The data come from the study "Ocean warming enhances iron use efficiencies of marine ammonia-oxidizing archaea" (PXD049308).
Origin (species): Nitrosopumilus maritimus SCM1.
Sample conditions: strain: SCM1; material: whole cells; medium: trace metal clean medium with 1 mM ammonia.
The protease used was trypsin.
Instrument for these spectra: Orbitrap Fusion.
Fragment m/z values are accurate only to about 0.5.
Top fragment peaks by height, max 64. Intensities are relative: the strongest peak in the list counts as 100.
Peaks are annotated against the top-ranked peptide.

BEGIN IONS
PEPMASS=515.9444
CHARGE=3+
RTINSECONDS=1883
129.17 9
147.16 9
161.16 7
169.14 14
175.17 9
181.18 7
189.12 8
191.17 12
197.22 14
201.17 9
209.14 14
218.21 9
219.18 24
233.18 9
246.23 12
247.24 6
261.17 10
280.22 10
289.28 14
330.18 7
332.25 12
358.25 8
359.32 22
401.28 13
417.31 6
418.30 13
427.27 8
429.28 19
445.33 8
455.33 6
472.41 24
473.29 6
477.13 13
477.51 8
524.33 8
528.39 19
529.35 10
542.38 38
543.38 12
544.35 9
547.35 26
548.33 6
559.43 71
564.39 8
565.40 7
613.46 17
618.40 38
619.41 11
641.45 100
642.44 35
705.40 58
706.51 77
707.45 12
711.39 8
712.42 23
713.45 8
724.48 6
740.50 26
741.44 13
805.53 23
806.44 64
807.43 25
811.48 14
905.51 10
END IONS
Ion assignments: y1-18 (129.17), y1 (147.16), a2 (169.14), b2 (197.22), y2-17 (201.17), y2 (218.21), y3 (289.28), y4-17 (401.28), y4 (418.30), a4 (429.28), b5 (528.39), y5 (547.35), y5 M+1 (548.33), a6 (613.46), y6 (618.40), y6 M+1 (619.41), b6 (641.45), b6 M+1 (642.44), y7 (705.40), b7 (740.50), b7 M+1 (741.44), y8 (806.44), y8 M+1 (807.43), y9 (905.51)
First choice: VPPYALVTSAEEAAK, probability 99%
Molecular formula: C70H112N16O23; Precursor mass error: +1.8 ppm; Matched intensity: 49%; Bonds covered: 11 of 14; Protein match: 3-hydroxypropionate--CoA ligase [ADP-forming] (Nmar_1309, A9A2G6); Protein positions: 35-49; Observed mass: 1544.811 Da; Residues the ladder does not order: V1-P2, P3-A5